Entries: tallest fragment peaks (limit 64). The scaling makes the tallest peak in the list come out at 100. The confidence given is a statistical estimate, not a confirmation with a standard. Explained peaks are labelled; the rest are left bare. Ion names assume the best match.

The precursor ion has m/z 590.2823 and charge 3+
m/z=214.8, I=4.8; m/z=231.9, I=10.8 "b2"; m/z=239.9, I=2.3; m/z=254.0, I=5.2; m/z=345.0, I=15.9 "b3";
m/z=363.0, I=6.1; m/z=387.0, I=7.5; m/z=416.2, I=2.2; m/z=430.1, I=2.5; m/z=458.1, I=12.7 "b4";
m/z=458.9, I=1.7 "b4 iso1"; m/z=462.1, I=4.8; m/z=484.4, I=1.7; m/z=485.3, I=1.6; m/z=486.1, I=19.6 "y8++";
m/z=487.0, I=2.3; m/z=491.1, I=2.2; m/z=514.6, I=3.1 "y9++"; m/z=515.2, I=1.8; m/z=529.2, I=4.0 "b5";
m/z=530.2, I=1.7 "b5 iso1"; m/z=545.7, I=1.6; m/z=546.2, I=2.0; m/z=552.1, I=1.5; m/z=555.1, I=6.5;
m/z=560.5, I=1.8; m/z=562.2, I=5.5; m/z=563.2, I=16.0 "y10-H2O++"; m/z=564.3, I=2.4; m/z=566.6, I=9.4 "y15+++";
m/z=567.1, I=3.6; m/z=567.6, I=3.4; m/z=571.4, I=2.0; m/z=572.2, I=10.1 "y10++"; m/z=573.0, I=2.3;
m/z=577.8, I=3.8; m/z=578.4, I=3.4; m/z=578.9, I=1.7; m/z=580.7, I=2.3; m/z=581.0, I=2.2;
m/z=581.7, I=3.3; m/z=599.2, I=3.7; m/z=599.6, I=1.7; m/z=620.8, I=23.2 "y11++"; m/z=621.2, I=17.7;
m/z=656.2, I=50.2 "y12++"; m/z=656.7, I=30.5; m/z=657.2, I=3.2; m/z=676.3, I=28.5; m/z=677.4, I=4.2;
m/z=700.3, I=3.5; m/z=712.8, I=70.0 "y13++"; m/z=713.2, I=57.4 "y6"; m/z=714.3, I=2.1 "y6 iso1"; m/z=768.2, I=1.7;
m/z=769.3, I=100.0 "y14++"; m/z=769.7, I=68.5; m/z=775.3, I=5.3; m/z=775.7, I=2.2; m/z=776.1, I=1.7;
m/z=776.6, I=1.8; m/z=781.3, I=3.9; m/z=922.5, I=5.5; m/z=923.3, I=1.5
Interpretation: AC[+57.0215]LIAPDGEEHWVSGK
Probability: 0.99
Runners-up: n/a
Mods: carbamidomethylation on C2
Molecular formula: C77H117N21O25S
Calculated mass: 1767.8250 Da
Mass error: +0.0 ppm
Intensity explained: 59%
Bonds covered: 9 of 15
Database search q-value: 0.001

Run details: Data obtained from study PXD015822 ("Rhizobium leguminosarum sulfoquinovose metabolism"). Sample source (organism): Rhizobium cf. leguminosarum. Recorded for this sample: material: whole cell lysate; treatment: sulfoquinovose. The peptides result from digestion with trypsin. Recorded with CID fragmentation (instrument: LTQ Orbitrap Elite). Fragments were measured at unit resolution, so match them within 0.5 m/z.